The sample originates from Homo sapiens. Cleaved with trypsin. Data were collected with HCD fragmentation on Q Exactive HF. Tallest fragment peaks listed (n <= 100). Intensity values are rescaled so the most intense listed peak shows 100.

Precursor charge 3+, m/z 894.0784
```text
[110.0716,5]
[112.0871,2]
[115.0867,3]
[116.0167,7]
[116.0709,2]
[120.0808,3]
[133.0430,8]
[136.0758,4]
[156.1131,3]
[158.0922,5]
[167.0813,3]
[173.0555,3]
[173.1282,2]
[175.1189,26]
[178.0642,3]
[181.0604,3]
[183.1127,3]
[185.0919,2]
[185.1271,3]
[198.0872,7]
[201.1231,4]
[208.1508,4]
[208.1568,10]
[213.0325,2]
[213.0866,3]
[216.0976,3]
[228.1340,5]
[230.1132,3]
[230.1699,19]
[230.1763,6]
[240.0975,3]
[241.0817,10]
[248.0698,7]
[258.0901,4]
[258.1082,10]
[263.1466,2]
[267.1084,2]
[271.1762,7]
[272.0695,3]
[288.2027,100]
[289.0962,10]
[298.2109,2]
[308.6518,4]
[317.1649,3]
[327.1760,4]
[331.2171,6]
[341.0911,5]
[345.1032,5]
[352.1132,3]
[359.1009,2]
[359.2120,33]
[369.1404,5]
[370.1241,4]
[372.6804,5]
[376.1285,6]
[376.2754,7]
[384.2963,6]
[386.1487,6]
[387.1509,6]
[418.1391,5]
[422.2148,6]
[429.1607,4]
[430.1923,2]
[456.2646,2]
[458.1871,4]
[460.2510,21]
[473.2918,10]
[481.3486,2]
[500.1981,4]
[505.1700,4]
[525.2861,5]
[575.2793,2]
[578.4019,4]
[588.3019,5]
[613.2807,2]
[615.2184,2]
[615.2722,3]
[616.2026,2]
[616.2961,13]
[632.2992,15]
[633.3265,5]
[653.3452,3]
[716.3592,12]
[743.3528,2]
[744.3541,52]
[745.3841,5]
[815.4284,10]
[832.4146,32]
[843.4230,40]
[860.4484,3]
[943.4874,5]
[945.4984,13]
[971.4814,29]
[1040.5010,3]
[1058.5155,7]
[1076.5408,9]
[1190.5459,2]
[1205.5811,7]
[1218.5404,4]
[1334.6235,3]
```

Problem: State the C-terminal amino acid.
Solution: Residue: arginine (R).

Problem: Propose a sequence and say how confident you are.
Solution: (+229.16)-EPC(+57.02)QVQSC(+57.02)QEEMISLGDGDIR
Match confidence: 0.99

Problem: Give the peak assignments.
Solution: 288.20 y2; 744.35 b4; 843.42 b5; 359.21 b1; 832.41 y8; 971.48 b6; 175.12 y1; 460.25 y4; 230.17 intact tag; 632.30 y6; 616.30 b3; 945.50 y9; 716.36 a4; 289.10 internal C(+57.02)Q; 258.11 internal QE; 815.43 a5; 1076.54 y10; 133.04 immonium C(cam); 1058.52 b7; 198.09 internal QS-H2O; 248.07 internal SC(+57.02); 271.18 y2-NH3; 1205.58 y11; 387.15 internal QEE; 386.15 internal PC(+57.02)Q; 376.13 internal QSC(+57.02); 331.22 a1; 943.49 a6; 228.13 internal QV; 745.38 y7; 369.14 internal QEE-H2O; 588.30 a3; 345.10 internal GDGD; 418.14 internal C(+57.02)QE; 158.09 y1-NH3; 1218.54 b8; 505.17 internal SC(+57.02)QE; 258.09 internal PC(+57.02); 201.12 internal IS; 183.11 internal IS-H2O; 240.10 internal QE-H2O; 1040.50 b7-H2O; 1334.62 y12; 615.27 y6-NH3; 173.06 internal GD; 216.10 internal QS; 230.11 internal QE-CO; 456.26 b2; 173.13 internal IS-CO; 112.09 immonium R-NH3; 575.28 y5; 1190.55 a8

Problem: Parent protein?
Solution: Condensin complex subunit 2 (NCAPH, Q15003), residues 395 to 415.